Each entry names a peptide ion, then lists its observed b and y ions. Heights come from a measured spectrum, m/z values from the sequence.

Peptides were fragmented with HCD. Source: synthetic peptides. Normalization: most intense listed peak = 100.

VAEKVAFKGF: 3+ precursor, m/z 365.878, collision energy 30
[166.086 40] (y1)
[171.113 27] (b2)
[223.108 44] (y2)
[351.203 100] (y3)
[398.739 64] (y7^2+)
[428.250 51] (b4)
[498.271 48] (y4)
[498.779 50] (y9^2+)
[569.308 100] (y5)
[668.377 63] (y6)
[796.472 34] (y7)

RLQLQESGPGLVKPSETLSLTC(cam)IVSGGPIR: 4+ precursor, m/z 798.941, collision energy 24
[175.119 11] (y1)
[343.203 3] (y7^2+)
[385.256 14] (y3)
[399.745 2] (y8^2+)
[442.277 27] (y4)
[456.749 2] (b8^2+)
[479.761 10] (y9^2+)
[499.299 88] (y5)
[530.284 12] (y10^2+)
[533.786 3] (b10^2+)
[586.331 99] (y6)
[586.826 3] (y11^2+)
[590.328 9] (b11^2+)
[607.667 2] (b17^3+)
[630.342 2] (y12^2+)
[639.862 9] (b12^2+)
[645.362 4] (b18^3+)
[674.372 18] (b19^3+)
[685.399 100] (y7)
[703.909 4] (b13^2+)
[712.067 6] (b20^3+)
[745.750 41] (b21^3+)
[768.436 3] (b6)
[798.483 35] (y8)
[799.093 17] (b22^3+)
[836.788 5] (b23^3+)
[855.468 4] (b7)
[860.473 8] (b16^2+)
[869.811 13] (b24^3+)
[898.821 12] (b25^3+)
[910.997 12] (b17^2+)
[912.490 9] (b8)
[917.828 1] (b26^3+)
[958.514 34] (y9)
[967.539 23] (b18^2+)
[1011.055 31] (b19^2+)
[1059.562 21] (y10)
[1067.597 24] (b20^2+)
[1118.121 18] (b21^2+)
[1172.646 2] (y11)
[1179.648 2] (b11)
[1198.136 20] (b22^2+)
[1254.678 10] (b23^2+)
[1259.678 2] (y12)
[1278.716 8] (b12)
[1404.750 1] (b27^2+)

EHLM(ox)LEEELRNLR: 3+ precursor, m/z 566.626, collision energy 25
[175.119 2] (y1)
[267.109 33] (b2)
[336.219 19] (y5^2+)
[380.193 12] (b3)
[400.741 5] (y6^2+)
[465.262 11] (y7^2+)
[527.228 2] (b4)
[529.783 13] (y8^2+)
[586.325 25] (y9^2+)
[640.312 2] (b5)
[659.843 45] (y10^2+)
[716.385 100] (y11^2+)
[769.355 2] (b6)
[1027.440 3] (b8)

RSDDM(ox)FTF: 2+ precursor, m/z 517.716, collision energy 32
[166.086 70] (y1)
[267.134 33] (y2)
[311.118 22] (b5^2+)
[359.167 10] (b3)
[435.177 27] (b7^2+)
[474.194 70] (b4)
[621.230 100] (b5)
[768.298 50] (b6)
[869.346 21] (b7)

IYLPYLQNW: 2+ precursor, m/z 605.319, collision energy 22
[205.097 25] (y1)
[277.155 100] (b2)
[319.140 40] (y2)
[390.239 40] (b3)
[447.199 17] (y3)
[487.292 7] (b4)
[560.283 13] (y4)
[650.355 22] (b5)
[723.346 4] (y5)
[763.439 22] (b6)
[820.399 87] (y6)
[891.497 21] (b7)
[933.483 19] (y7)
[1005.540 20] (b8)
[1096.546 2] (y8)

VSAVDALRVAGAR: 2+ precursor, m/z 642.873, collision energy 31
[175.119 37] (y1)
[187.108 7] (b2)
[258.145 16] (b3)
[303.178 6] (y3)
[374.215 3] (y4)
[407.256 100] (y8^2+)
[464.770 7] (y9^2+)
[472.240 4] (b5)
[473.283 10] (y5)
[593.339 9] (y12^2+)
[629.384 3] (y6)
[812.462 5] (b8)
[982.568 4] (b10)
[1039.589 2] (b11)
[1110.627 15] (b12)

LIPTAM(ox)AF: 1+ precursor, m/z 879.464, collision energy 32
[227.175 4] (b2)
[237.123 3] (y2)
[384.159 13] (y3)
[455.196 8] (y4)
[556.244 3] (y5)
[653.296 100] (y6)
[766.380 3] (y7)

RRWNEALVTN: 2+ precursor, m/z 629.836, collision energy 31
[133.061 30] (y1)
[234.108 59] (y2)
[313.210 9] (b2)
[333.177 6] (y3)
[371.691 38] (b5^2+)
[407.209 34] (b6^2+)
[463.751 100] (b7^2+)
[499.289 56] (b3)
[513.286 88] (b8^2+)
[563.809 71] (b9^2+)
[742.374 7] (b5)
[813.411 8] (b6)
[926.495 17] (b7)
[946.463 6] (y8)
[1025.564 15] (b8)

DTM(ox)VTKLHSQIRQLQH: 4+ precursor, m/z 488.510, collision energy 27
[156.077 52] (y1)
[217.082 23] (b2)
[364.117 10] (b3)
[382.876 6] (y9^3+)
[420.570 4] (y10^3+)
[461.764 4] (y7^2+)
[463.186 2] (b4)
[463.269 8] (y11^3+)
[471.739 3] (b8^2+)
[476.254 2] (b12^3+)
[496.951 43] (y12^3+)
[505.281 20] (y8^2+)
[529.974 72] (y13^3+)
[573.810 20] (y9^2+)
[578.986 100] (y14^3+)
[599.321 14] (b15^3+)
[612.668 4] (y15^3+)
[630.352 10] (y10^2+)
[694.399 4] (y11^2+)
[744.923 9] (y12^2+)

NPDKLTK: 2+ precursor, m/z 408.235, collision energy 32
[147.113 24] (y1)
[212.103 4] (b2)
[248.160 23] (y2)
[327.130 6] (b3)
[351.213 100] (y6^2+)
[361.245 16] (y3)
[489.340 21] (y4)
[568.309 3] (b5)
[604.366 36] (y5)
[669.357 2] (b6)
[701.419 68] (y6)